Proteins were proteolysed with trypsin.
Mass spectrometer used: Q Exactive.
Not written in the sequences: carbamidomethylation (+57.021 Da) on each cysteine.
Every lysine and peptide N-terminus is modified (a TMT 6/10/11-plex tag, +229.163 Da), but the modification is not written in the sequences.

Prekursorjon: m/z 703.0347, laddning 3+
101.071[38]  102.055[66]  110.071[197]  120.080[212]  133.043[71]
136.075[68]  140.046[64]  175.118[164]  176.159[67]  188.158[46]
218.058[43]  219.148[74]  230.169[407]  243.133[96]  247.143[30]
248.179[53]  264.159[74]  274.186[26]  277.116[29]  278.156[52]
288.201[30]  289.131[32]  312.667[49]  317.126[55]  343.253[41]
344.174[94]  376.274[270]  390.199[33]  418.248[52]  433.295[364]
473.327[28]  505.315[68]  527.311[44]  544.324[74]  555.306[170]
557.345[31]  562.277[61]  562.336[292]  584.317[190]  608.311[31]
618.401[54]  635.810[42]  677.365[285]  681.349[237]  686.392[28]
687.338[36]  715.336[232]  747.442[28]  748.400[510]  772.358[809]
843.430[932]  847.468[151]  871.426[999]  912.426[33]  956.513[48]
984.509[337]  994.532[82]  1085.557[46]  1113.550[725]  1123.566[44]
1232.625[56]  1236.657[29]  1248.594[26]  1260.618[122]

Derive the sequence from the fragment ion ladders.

For the precursor at m/z 703.0347 in charge state 3+, the neutral mass is 2106.082 Da.

y-ion ladder, read starting at the C-terminus, from H2O plus a proton (19.018):
y1 376.274: +357.256 = K(+229.16)
y2 433.295: +57.021 = G
y3 562.336: +129.041 = E
y4 677.365: +115.029 = D
y5 748.400: +71.035 = A
y6 847.468: +99.068 = V
y7 994.532: +147.064 = F
y9 1236.657: +242.125 = possibly E + L/I (order not shown)
Last y ion to MH+: 870.43 = residues left unassigned

b-ion ladder, read starting at the N-terminus, from a single proton (1.007):
b2 418.248: +417.241 = possibly G + M, or S + T, after taking off the terminal +229.16 (order not shown)
b3 555.306: +137.058 = H
b4 715.336: +160.030 = C(+57.02)
b5 772.358: +57.022 = G
b6 871.426: +99.068 = V
b7 984.509: +113.083 = L/I
b8 1113.550: +129.041 = E
b9 1260.618: +147.068 = F

From these steps alone: [gap 417.241]HCGVLEFVADEGK. Any L could be I.

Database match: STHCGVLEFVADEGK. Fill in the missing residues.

417.241 = (+229.16)-ST (calculated 417.243)
Calculated mass 2106.082 Da; observed 2106.082 Da.

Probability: 99%
Explained peaks: 871.426 [b6] | 843.430 [a6] | 772.358 [b5] | 1113.550 [b8] | 748.400 [y5] | 230.169 [intact tag] | 433.295 [y2] | 984.509 [b7] | 562.336 [y3] | 677.365 [y4] | 376.274 [y1] | 715.336 [b4] | 120.080 [immonium F] | 110.071 [immonium H] | 555.306 [b3] | 847.468 [y6] | 1260.618 [b9] | 243.133 [int. LE] | 994.532 [y7] | 544.324 [y3-H2O] | 219.148 [int. FV-CO] | 133.043 [immonium C(cam)] | 102.055 [immonium E] | 1232.625 [a9] | 317.126 [int. CGV] | 278.156 [b3(2+)] | 418.248 [b2] | 956.513 [a7] | 1085.557 [a8] | 527.311 [a3] | 218.058 [int. CG] | 687.338 [a4] | 390.199 [int. LEF] | 247.143 [int. FV] | 1236.657 [y9] | 277.116 [int. EF]